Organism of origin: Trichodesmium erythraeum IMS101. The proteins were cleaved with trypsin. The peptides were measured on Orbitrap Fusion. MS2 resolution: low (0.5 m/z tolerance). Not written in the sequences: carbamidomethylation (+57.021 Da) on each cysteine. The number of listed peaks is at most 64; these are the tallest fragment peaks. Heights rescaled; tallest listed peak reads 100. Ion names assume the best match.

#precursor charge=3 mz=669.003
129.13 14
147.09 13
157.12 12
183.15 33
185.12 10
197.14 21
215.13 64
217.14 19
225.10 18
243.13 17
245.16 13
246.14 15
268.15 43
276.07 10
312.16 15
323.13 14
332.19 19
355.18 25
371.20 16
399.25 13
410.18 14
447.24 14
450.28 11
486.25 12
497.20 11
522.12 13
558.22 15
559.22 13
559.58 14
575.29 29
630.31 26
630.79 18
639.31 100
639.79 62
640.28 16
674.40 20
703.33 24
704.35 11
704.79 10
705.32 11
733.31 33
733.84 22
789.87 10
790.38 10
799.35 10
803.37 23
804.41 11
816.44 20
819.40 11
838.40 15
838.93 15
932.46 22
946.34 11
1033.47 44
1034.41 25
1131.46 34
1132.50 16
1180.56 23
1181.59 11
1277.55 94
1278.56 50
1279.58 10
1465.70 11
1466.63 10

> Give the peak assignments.
y1 147.09, y3 332.19, y4 447.24, y5 575.29, y6 674.40, y7 803.37, y8 932.46, y9 1033.47, y10 1180.56, y11 1277.55, y11++ 639.31, y12++ 705.32, y13 1465.70, y13++ 733.31, y14++ 790.38, y15++ 838.40, y15+++ 559.58, b2 243.13, y5-NH3 558.22, y11-H2O++ 630.31, b2-H2O 225.10, b3-H2O 312.16, a2 215.13, a4 399.25, y7 isotope 804.41, y9 isotope 1034.41, y10 isotope 1181.59, y11 isotope 1278.56, y13 isotope 1466.63

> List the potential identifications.
EISPIGMPFTEEVKDGQK, probability 99%

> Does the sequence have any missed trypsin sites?
The peptide has 1, after K14.